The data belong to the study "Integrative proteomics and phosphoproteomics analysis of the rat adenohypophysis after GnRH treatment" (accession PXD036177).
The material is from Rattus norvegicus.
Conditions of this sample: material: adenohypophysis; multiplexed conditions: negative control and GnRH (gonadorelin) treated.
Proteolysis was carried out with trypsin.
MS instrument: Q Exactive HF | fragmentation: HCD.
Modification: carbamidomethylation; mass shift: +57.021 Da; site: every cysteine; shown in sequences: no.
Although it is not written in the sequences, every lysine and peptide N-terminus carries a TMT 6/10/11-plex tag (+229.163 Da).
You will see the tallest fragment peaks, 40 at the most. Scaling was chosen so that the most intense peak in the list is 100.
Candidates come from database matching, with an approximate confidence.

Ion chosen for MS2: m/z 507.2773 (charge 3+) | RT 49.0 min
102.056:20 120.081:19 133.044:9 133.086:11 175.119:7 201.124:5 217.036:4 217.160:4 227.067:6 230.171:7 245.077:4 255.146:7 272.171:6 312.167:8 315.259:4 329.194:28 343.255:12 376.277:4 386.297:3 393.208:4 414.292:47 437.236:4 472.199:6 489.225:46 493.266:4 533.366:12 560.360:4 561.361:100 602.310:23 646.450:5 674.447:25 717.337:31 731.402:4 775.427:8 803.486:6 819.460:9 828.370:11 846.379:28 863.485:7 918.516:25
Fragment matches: {"102.056": "imm E", "120.081": "imm F", "133.044": "imm C(cam)", "175.119": "y1", "227.067": "internal ED-H2O", "230.171": "tag ion", "245.077": "internal ED", "255.146": "y2-NH3", "272.171": "y2", "312.167": "y3-NH3", "315.259": "a1", "329.194": "y3", "343.255": "b1", "386.297": "a2", "414.292": "b2", "472.199": "y4-NH3", "489.225": "y4", "533.366": "a3", "561.361": "b3", "602.310": "y5", "646.450": "a4", "674.447": "b4", "717.337": "y6", "803.486": "b5", "828.370": "y7-H2O", "846.379": "y7", "918.516": "b6"}
ID: LAFIEDLCGPR
Match confidence: 0.99
Alternatives: none
Formula: C65[13C]4H111N16[15N]O19S; Calculated monoisotopic mass: 1518.8067 Da; Mass error: +2.2 ppm; Share of listed intensity explained: 88%; Cleavages seen: 10 of 10; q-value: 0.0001; Source protein: Extracellular matrix protein 1 (Ecm1, Q62894); Residues: 488-498; Stretches of unproven order: none